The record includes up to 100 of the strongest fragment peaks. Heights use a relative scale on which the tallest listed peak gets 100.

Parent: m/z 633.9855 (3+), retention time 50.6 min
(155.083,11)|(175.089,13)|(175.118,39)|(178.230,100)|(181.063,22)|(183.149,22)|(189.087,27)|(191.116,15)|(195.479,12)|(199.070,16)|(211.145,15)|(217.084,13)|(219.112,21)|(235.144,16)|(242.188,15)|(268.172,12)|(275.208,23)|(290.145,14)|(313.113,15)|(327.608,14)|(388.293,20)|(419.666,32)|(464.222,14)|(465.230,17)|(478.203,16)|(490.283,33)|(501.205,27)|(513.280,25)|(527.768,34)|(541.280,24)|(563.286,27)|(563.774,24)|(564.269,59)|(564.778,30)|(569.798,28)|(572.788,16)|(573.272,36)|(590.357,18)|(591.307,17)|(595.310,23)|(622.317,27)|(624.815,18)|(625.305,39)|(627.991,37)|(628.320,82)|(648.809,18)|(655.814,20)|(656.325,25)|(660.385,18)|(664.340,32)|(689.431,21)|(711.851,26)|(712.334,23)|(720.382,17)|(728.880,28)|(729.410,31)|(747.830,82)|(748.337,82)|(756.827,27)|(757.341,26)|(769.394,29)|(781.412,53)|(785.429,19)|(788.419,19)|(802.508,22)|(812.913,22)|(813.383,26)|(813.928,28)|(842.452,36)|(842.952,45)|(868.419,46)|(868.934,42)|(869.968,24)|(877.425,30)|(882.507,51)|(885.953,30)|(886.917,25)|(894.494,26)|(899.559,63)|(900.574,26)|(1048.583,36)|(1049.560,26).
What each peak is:
189.09  a_2+
199.07  b_2-H2O+
217.08  b_2+
275.21  y_2+
313.11  b_4-H2O+
388.29  y_3+
590.36  y_5+
627.99  precursor-H2O+++
628.32  precursor-NH3+++
689.43  y_6+
728.88  y_13++
785.43  y_14++
802.51  y_7+
813.93  y_15++
842.45  y_16++
842.95  y_16++ 13C
868.42  b_17-H2O++
877.43  b_17++
885.95  y_17++
899.56  y_8+
Top candidate: ESGGLGDLAYPLVSDLKK plus a calcium ion in place of two protons (+37.947 Da), site not determined
Conf.: strong
Protein match: Putative peroxiredoxin ycf42 (ORF199, M9PQP2) | Residues: 94-111

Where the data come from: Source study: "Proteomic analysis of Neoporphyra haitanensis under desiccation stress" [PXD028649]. The sample was obtained from Pyropia haitanensis. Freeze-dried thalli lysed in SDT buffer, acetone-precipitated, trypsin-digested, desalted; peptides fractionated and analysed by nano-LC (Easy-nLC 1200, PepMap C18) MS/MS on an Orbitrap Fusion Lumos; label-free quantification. The sample: material: thalli; treatment: desiccation to 5% relative water content. Digestion enzyme: trypsin. Measured on Orbitrap Fusion Lumos (HCD).